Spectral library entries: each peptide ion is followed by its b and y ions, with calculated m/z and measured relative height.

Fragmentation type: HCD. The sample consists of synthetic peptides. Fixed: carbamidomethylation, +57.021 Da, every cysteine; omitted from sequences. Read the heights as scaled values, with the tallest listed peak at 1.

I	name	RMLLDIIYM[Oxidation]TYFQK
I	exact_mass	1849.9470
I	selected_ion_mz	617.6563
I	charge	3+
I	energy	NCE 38
629.344/1.000 = b5
742.428/0.420 = b6
855.512/0.160 = b7
422.240/0.120 = y3
686.351/0.100 = y5
147.113/0.060 = y1
585.303/0.060 = y4
833.386/0.060 = y6
996.450/0.060 = y7
275.171/0.050 = y2
401.233/0.040 = b3
514.317/0.040 = b4
1018.575/0.030 = b8
201.120/0.020 = b3++
END

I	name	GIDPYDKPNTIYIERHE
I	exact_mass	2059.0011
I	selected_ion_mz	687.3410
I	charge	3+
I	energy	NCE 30
887.942/1.000 = y14++
888.452/0.960 = b15++
846.410/0.720 = y6
945.455/0.410 = y15++
171.113/0.360 = b2
286.140/0.290 = b3
1271.638/0.280 = y10
683.347/0.270 = y5
700.370/0.250 = y11++
839.415/0.220 = y13++
570.263/0.210 = y4
423.709/0.150 = y6++
757.884/0.130 = y12++
636.323/0.100 = y10++
1101.521/0.080 = b10
959.495/0.070 = y7
745.880/0.060 = b13++
285.119/0.050 = y2
342.177/0.050 = y5++
1174.585/0.050 = y9
441.220/0.040 = y3
551.264/0.040 = b10++
285.635/0.030 = y4++
END

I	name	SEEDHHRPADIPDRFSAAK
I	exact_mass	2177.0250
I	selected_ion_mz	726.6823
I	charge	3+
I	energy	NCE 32
502.780/1.000 = y9++
587.747/0.921 = b10++
790.918/0.816 = y14++
859.448/0.763 = y15++
891.468/0.710 = y8
1004.552/0.684 = y9
1174.487/0.605 = b10
722.389/0.526 = y13++
147.113/0.447 = y1
217.082/0.395 = b2
679.389/0.316 = y6
446.238/0.290 = y8++
598.210/0.290 = b5
644.289/0.263 = b11++
916.961/0.263 = y16++
1287.669/0.237 = y12
1016.467/0.211 = b18++
218.150/0.184 = y2
980.948/0.184 = b17++
446.189/0.158 = b7++
735.269/0.132 = b6
END

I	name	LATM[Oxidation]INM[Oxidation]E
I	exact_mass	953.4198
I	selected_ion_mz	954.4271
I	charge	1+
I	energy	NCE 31
433.212/1.000 = b4
409.139/0.770 = y3
295.096/0.580 = y2
546.296/0.340 = b5
286.176/0.280 = b3
522.223/0.280 = y4
660.339/0.200 = b6
770.306/0.160 = y6
669.258/0.150 = y5
END

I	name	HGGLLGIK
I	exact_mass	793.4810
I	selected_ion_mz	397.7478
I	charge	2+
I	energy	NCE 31
535.299/1.000 = b6
147.113/0.650 = y1
365.193/0.440 = b4
657.429/0.440 = y7
195.088/0.260 = b2
317.218/0.210 = y3
252.109/0.160 = b3
478.277/0.150 = b5
260.197/0.120 = y2
648.383/0.110 = b7
430.302/0.090 = y4
600.408/0.080 = y6
239.642/0.020 = b5++
268.153/0.020 = b6++
543.386/0.020 = y5
END